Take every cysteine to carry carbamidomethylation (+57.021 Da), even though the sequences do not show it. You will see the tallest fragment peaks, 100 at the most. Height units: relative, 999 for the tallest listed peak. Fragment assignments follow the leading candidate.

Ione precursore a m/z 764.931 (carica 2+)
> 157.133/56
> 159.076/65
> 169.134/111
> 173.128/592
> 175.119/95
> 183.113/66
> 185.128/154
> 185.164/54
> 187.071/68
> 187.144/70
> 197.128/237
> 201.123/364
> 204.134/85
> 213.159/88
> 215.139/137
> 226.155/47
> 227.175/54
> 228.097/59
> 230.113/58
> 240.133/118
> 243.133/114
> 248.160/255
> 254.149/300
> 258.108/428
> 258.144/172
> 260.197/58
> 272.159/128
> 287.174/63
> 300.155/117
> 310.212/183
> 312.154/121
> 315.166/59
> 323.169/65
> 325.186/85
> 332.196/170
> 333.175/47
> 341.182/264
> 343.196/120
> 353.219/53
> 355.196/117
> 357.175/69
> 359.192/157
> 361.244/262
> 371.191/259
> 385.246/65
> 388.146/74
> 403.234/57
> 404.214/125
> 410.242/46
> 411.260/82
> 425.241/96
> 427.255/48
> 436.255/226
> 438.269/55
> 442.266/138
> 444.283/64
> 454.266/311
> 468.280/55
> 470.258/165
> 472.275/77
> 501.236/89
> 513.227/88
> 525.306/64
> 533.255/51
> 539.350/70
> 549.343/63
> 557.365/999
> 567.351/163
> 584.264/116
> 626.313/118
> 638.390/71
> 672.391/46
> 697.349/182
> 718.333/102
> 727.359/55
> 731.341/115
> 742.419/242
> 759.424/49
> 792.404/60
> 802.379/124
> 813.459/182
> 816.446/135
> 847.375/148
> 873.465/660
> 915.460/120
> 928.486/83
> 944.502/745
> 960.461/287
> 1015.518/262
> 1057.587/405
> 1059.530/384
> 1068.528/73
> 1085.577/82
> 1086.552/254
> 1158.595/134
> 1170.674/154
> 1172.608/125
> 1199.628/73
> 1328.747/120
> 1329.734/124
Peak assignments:
248.160	y2
361.244	y3
557.365	y5
672.391	y6
759.424	y7
816.446	y8
873.465	y9
944.502	y10
1057.587	y11
1170.674	y12
1328.747	y14
201.123	b2
258.144	b3
359.192	b4
472.275	b5
539.350	y5-H2O
183.113	b2-H2O
240.133	b3-H2O
341.182	b4-H2O
454.266	b5-H2O
567.351	b6-H2O
638.390	b7-H2O
173.128	a2
444.283	a5
157.133	int LA-CO
159.076	int GT
169.134	int PV-CO
185.128	int LA
185.164	int VI-CO
187.144	int TL-CO
197.128	int PV
213.159	int VI
215.139	int TL
227.175	int LL
254.149	int GTL-H2O
272.159	int GTL
310.212	int PVI
312.154	int DPV
385.246	int GTLL
411.260	int PVIT
425.241	int DPVI
Peptide call: TVGTLLAGGSDPVITK, secure
Elemental formula: C67H117N17O23 | Calculated mass: 1527.8508 Da | Explained intensity: 54% | Bonds covered: 12 of 15 | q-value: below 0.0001
Likely interfering peptide: AGELVVIENAEAEGK/2 at m/z 764.89, with y2 204.134, b3 258.108, y3 333.175, b4 371.191, y4 404.214, b5 470.258, y5 533.255, y7 718.333, y8 847.375, y9 960.461, y10 1059.530, y11 1158.595

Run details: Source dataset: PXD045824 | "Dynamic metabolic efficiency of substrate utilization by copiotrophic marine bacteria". Organisms in this study: Alteromonas macleodii and Ruegeria pomeroyi DSS-3. Recorded for this sample: strain: DSS-3; material: cells; medium: acetate. Protease for the digest: trypsin. Acquisition instrument: Orbitrap Fusion.